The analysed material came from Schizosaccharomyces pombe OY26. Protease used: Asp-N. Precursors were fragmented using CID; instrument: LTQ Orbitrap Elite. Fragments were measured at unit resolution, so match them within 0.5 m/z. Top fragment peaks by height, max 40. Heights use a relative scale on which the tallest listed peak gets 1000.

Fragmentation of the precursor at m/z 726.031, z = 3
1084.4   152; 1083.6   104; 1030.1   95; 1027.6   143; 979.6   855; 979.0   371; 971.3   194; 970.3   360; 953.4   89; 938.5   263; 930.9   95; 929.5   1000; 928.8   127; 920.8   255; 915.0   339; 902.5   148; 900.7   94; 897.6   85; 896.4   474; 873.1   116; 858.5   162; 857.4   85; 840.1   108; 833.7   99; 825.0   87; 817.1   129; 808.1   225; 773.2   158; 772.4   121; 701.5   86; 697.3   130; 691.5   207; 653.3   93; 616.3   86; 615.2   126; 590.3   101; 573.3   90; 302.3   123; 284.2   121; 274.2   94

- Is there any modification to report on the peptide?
  No modification to report.

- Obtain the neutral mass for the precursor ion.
  Subtract 1.00728 from the m/z and multiply the result by 3: 2175.071 Da.

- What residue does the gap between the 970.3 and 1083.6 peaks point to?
  Spacing 113.3 -> leucine or isoleucine (L/I), residue mass 113.1.

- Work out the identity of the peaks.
  b17^2+: 979.0
b8: 970.3
b16^2+: 915.0
y15-H2O^2+: 808.1
b8 M+1: 971.3
y8-NH3: 902.5
y15^2+: 817.1
b5: 615.2
b2: 302.3
b9: 1083.6
y5: 590.3
a2: 274.2
y5-NH3: 573.3
b8-NH3: 953.4
b7: 857.4

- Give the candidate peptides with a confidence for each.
  DWNQAIELLSSSLEKLENS
Confidence: 0.99

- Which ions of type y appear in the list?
  y5 and y15.

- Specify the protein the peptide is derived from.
  Signal recognition particle subunit srp72 (srp72, O59787), residues 155 to 173.